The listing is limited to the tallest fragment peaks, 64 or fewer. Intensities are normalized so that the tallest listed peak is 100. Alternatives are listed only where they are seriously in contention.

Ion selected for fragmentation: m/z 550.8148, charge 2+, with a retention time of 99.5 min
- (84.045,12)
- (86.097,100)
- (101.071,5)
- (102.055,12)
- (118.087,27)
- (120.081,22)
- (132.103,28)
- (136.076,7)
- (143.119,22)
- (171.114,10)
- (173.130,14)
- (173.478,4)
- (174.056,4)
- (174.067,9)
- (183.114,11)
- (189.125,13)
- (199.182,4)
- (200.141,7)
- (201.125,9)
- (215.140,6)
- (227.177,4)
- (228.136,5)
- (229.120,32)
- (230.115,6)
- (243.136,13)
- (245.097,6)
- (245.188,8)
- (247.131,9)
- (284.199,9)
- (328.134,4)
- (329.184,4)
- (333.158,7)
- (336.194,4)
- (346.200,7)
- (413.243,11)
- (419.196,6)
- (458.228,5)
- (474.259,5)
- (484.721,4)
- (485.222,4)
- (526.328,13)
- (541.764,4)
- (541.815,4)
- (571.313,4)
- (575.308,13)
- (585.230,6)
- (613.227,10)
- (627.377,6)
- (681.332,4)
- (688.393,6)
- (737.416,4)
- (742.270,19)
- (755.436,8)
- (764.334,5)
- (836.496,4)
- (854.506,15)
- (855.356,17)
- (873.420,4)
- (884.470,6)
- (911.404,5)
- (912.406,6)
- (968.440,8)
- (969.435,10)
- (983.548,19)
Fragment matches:
m/z 118.09: y1 +V
m/z 247.13: y2 +E
m/z 346.20: y3 +V
m/z 474.26: y4 +Q
m/z 575.31: y5 +T
m/z 688.39: y6 +L
m/z 171.11: b2 +GL
m/z 284.20: b3 +L
m/z 413.24: b4 +E
m/z 526.33: b5 +L
m/z 627.38: b6 +T
m/z 755.44: b7 +Q
m/z 854.51: b8 +V
m/z 983.55: b9 +E
m/z 229.12: y2-H2O
m/z 836.50: b8-H2O
m/z 143.12: a2
m/z 541.82: prec-H2O++
m/z 199.18: internal LL-CO
m/z 200.14: internal QV-CO
m/z 215.14: internal LT
m/z 227.18: internal LL
m/z 228.14: internal QV
m/z 230.12: internal TQ
m/z 243.14: internal LE
m/z 329.18: internal TQV
m/z 458.23: internal TQVE
m/z 84.05: imm E-H2O
m/z 86.10: imm L/I
m/z 101.07: imm Q
m/z 102.06: imm E
Proposed peptide: GLLELTQVEV (0.99)
Protein match: Protein TASOR 2 (TASOR2, Q5VWN6)
Location: 1197-1206
Protein's organism: Homo sapiens
Observed mass: 1099.615 Da
Order taken from the database: G1-L2

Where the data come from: Biological source: Homo sapiens. Conditions of this sample: run type: fraction series; strain: SK-N-MC expressing HLA-A*02:01; material: cells; health: Ewing sarcoma; treatment: interferon gamma; dose: 100 IU/mL; time: 24 h; extract: HLA class I peptides (bb7.2 immunoprecipitation); fraction: 1. Digestion protocol: none (no protease). The measurements used Orbitrap Fusion as the mass spectrometer and HCD for fragmentation.